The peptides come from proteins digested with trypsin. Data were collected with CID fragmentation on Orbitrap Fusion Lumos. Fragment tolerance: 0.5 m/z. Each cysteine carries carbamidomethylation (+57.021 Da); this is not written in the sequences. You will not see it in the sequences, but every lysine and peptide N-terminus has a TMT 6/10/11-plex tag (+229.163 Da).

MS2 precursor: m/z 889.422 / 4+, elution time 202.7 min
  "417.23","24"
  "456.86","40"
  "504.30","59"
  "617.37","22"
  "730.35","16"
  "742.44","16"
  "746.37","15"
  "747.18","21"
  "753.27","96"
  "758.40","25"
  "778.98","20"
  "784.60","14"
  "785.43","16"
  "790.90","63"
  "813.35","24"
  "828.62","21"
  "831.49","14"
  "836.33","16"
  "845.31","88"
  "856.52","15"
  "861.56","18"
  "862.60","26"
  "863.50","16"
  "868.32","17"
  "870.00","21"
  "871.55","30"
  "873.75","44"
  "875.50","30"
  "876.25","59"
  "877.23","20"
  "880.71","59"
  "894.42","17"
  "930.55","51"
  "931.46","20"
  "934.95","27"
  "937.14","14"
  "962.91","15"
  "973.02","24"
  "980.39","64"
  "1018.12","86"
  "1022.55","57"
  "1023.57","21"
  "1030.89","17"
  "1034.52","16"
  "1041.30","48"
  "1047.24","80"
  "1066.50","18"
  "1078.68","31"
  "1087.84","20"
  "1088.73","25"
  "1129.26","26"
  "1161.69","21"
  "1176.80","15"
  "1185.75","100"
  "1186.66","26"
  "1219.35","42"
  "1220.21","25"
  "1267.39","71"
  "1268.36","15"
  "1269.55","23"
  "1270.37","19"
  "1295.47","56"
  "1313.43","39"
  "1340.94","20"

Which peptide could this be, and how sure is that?
CNPETVSTDFDECDKLYFEELSLER [99%]

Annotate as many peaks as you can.
y3 at 417.23 | y4 or b2 at 504.30 | y5 at 617.37 | b4 at 730.35 | y6 at 746.37 | y11^2+ at 828.62 | b5 at 831.49 | y7 at 875.50 | b6 at 930.55 | b6 isotope at 931.46 | y23^3+ at 1018.12 | y8 at 1022.55 | y8 isotope at 1023.57 | y14^2+ at 1030.89 | b15^2+ at 1129.26 | y16^2+ at 1161.69 | b16-H2O^2+ at 1176.80 | b16^2+ or y9 at 1185.75 | y17^2+ at 1219.35 | b17^2+ at 1267.39 | y18^2+ at 1269.55 | y19^2+ at 1313.43 | b18^2+ at 1340.94

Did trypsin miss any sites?
1, located after K15.

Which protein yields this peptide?
Carbamoyl-phosphate synthase [ammonia], mitochondrial (Cps1, P07756), residues 1015 to 1039.